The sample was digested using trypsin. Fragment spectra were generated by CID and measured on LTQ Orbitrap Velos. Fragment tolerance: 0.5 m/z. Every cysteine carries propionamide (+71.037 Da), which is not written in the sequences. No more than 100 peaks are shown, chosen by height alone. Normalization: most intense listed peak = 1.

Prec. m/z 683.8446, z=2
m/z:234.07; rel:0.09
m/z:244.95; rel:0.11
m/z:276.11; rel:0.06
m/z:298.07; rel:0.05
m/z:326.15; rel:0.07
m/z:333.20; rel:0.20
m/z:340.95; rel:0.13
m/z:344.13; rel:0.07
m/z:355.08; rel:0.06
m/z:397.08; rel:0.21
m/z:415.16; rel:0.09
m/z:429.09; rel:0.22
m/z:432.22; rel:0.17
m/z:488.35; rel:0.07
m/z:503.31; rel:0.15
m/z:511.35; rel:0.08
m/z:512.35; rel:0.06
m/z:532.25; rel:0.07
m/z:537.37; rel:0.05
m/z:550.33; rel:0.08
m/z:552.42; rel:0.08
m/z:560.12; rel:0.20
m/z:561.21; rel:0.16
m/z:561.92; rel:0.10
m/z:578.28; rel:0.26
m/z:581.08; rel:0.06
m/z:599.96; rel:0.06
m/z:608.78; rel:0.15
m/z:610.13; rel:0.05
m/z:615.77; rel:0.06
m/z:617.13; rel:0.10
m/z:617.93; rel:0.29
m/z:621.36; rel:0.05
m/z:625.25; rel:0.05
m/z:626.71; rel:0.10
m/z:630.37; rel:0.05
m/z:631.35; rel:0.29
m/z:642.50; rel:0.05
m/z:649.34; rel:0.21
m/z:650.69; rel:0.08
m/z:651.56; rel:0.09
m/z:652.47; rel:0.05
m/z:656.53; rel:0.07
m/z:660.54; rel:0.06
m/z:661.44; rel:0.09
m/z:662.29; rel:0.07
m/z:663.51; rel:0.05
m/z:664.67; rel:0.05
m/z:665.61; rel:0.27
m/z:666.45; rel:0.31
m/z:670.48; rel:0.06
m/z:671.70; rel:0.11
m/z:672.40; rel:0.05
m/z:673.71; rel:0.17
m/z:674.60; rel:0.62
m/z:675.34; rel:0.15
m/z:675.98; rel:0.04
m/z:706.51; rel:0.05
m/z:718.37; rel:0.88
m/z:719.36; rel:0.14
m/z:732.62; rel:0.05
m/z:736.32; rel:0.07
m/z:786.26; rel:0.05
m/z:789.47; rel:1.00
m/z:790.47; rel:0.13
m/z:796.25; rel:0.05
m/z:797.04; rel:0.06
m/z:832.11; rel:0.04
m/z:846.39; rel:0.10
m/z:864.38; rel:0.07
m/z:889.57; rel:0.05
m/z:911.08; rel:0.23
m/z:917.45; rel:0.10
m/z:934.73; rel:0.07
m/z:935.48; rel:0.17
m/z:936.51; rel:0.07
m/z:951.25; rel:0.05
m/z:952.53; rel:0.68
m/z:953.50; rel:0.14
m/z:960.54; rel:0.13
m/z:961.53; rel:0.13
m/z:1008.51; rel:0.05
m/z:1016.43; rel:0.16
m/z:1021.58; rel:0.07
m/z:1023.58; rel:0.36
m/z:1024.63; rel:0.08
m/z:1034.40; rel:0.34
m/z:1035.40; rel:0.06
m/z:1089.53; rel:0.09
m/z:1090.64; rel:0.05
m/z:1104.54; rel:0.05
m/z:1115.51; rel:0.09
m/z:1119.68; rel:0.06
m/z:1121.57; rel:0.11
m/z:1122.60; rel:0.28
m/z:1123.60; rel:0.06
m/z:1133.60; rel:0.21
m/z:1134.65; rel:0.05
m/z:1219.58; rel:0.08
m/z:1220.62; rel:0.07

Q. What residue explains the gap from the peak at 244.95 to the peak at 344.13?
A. Here the gap is 99.18, a match for valine (V) with its residue mass of 99.07.

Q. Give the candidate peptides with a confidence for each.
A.
#1 EDVAYASQAVVSK | 99%

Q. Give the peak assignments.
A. 234.07 = y2 | 333.20 = y3 | 432.22 = y4 | 503.31 = y5 | 718.37 = y7 | 789.47 = y8 | 952.53 = y9 | 1023.58 = y10 | 1122.60 = y11 | 561.92 = y11^2 | 244.95 = b2 | 344.13 = b3 | 415.16 = b4 | 578.28 = b5 | 649.34 = b6 | 736.32 = b7 | 864.38 = b8 | 935.48 = b9 | 1034.40 = b10 | 1133.60 = b11 | 1104.54 = y11-H2O | 1219.58 = y12-H2O | 326.15 = b3-H2O | 846.39 = b8-H2O | 917.45 = b9-H2O | 1016.43 = b10-H2O | 1115.51 = b11-H2O | 550.33 = a5 | 631.35 = y6 or b6-H2O | 674.60 = p-H2O^2 | 719.36 = y7 13C | 790.47 = y8 13C | 936.51 = b9 13C | 953.50 = y9 13C | 1024.63 = y10 13C | 1035.40 = b10 13C | 1123.60 = y11 13C | 1134.65 = b11 13C

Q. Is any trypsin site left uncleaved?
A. It has none.

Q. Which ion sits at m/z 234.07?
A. Identity of m/z 234.07: y2 - the last 2 residues (SK), charge 1+.

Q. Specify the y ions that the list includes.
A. y2, y3, y4, y5, y7, y8, y9, y10 and y11.

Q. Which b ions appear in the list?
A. b2, b3, b4, b5, b6, b7, b8, b9, b10 and b11.